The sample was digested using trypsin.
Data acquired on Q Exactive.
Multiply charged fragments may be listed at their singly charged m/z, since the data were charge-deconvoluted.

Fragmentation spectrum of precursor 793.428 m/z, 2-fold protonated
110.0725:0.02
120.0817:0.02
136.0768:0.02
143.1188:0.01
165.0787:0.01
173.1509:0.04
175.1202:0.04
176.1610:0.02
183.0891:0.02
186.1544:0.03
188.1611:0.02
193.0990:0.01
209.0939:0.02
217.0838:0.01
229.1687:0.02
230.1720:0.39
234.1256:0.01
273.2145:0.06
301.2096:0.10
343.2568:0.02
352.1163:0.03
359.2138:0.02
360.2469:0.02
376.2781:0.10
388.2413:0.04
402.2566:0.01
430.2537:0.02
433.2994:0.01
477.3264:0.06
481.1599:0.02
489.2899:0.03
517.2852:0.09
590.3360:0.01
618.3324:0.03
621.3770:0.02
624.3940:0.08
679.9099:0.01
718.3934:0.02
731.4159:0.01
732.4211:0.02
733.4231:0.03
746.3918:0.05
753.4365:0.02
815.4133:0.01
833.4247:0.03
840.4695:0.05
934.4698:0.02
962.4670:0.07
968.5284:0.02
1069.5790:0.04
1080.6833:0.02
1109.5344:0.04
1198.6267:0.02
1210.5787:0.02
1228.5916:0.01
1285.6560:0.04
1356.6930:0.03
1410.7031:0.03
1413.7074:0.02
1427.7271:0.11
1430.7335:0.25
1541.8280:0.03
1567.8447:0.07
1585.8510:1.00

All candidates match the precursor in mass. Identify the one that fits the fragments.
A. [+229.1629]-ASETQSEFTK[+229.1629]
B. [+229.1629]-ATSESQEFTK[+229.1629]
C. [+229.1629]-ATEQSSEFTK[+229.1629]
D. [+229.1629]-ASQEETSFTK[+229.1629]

[+229.1629]-ASETQSEFTK[+229.1629], candidate A. Per candidate, the matched b and y ions number 18 for A, 14 for B, 13 for C and 10 for D.

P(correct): 0.99
Peak labels: 1585.8510 = p, 230.1720 = whole tag, 301.2096 = b1, 376.2781 = y1, 517.2852 = b3, 624.3940 = y3, 962.4670 = b7, 273.2145 = a1, 477.3264 = y2, 840.4695 = y5, 746.3918 = b5, 1069.5790 = y7, 1285.6560 = y9, 1109.5344 = b8, 388.2413 = b2, 833.4247 = b6, 489.2899 = a3, 618.3324 = b4, 753.4365 = y4, 968.5284 = y6, 120.0817 = imm F, 1210.5787 = b9, 718.3934 = a5, 360.2469 = a2, 1198.6267 = y8, 934.4698 = a7, 815.4133 = b6-H2O, 590.3360 = a4